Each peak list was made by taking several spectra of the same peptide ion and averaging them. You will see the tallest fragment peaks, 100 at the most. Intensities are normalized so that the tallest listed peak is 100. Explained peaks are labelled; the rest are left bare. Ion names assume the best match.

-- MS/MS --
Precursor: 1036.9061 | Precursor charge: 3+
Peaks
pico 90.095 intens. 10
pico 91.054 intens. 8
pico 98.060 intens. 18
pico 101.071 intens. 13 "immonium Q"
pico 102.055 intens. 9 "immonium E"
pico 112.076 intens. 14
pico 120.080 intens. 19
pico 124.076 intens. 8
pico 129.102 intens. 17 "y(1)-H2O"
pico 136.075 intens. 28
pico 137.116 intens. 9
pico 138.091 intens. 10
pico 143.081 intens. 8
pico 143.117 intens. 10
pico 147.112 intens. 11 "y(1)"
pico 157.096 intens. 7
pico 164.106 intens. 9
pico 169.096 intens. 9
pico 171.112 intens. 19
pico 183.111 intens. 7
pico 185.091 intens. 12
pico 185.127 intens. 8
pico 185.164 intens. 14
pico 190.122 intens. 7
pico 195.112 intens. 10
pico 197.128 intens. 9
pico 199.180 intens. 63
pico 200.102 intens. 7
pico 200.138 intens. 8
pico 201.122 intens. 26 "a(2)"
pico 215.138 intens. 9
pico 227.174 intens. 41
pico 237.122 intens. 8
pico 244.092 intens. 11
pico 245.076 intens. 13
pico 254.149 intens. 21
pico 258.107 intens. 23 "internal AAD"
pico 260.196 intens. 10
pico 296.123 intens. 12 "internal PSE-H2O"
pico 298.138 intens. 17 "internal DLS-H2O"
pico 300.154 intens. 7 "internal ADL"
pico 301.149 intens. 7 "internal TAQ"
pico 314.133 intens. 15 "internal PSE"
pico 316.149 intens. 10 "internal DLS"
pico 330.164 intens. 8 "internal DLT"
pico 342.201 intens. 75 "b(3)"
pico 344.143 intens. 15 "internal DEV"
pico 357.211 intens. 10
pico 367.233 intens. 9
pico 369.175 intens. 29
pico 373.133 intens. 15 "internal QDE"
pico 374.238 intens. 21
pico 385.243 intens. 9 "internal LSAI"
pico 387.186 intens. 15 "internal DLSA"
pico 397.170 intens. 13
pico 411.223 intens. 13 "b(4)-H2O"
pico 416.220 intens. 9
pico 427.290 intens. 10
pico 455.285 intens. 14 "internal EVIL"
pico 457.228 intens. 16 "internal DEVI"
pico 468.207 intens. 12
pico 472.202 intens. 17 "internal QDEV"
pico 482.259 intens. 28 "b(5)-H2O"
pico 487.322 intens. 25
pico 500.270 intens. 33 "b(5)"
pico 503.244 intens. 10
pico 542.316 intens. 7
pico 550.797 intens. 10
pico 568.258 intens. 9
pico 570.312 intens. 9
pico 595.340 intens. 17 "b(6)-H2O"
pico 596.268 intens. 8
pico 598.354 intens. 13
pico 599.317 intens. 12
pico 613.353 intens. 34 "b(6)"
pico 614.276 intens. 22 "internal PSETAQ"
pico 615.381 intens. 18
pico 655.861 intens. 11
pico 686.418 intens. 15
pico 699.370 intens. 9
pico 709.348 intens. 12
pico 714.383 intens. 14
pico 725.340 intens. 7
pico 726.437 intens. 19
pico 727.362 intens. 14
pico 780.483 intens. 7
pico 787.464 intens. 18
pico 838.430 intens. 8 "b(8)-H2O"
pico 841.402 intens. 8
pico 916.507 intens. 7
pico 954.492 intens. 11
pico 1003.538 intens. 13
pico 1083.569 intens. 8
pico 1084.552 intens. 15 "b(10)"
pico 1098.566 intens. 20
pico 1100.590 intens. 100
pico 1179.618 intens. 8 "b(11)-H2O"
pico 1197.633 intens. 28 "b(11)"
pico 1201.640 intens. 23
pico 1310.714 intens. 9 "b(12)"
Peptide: IDLSAIQDEVILVAADLTPSETAQLNLKK - fairly high, 90%
Molecular formula: C137H234N34O47
Matched intensity: 36%
Species: Escherichia coli
Order not shown by the fragments: I1-L3, S4-A5, Q7-V10, V13-K28

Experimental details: This sample is of Escherichia coli origin. How were the ions fragmented? By HCD.